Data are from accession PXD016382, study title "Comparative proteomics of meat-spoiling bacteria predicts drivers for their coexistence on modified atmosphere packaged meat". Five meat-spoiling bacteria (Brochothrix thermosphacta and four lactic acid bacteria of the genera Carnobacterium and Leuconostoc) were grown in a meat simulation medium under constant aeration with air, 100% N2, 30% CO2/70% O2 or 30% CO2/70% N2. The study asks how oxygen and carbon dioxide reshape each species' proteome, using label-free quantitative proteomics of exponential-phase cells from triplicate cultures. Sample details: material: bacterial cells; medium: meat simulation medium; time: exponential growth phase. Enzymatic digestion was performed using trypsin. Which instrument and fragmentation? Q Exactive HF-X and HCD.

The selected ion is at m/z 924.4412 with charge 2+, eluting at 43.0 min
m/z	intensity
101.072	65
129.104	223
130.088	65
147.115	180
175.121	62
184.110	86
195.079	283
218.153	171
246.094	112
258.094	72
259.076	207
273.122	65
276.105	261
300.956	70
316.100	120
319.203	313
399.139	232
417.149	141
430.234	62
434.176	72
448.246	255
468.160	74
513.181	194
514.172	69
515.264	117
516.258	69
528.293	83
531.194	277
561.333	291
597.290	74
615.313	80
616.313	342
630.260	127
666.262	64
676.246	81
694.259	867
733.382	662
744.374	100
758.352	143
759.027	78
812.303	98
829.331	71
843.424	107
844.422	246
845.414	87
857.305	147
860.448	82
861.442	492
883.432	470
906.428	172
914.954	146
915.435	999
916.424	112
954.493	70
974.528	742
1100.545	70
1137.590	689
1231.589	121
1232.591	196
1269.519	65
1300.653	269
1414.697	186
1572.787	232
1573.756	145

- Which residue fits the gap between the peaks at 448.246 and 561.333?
  The distance between the peaks is 113.087, which fits the residue mass of leucine or isoleucine (L/I), 113.084.

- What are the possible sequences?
  QM(ox)GTNYYLQGDIETAK
Chance of being right: 0.99

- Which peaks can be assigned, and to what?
  - a1+, 101.072
- y1-H2O+, 129.104
- y1-NH3+, 130.088
- y1+, 147.115
- y2+, 218.153
- b2-H2O+, 258.094
- b2-NH3+, 259.076
- int GTN, 273.122
- b2+, 276.105
- b3-NH3+, 316.100
- y3+, 319.203
- b4-NH3+, 417.149
- y4-H2O+, 430.234
- b4+, 434.176
- y4+, 448.246
- b5-NH3+, 531.194
- y5+, 561.333
- b6-NH3+, 694.259
- y7+, 733.382
- y8-H2O+, 843.424
- y8-NH3+, 844.422
- y8+, 861.442
- p-H2O++, 915.435
- y9+, 974.528
- y10+, 1137.590
- y11+, 1300.653
- y12+, 1414.697
- y14+, 1572.787

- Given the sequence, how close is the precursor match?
  Error +14.7 ppm vs. calculated m/z 924.4276.

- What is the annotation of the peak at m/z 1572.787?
  The signal at m/z 1572.787 corresponds to y14+, namely the last 14 residues (GTNYYLQGDIETAK), charge 1+.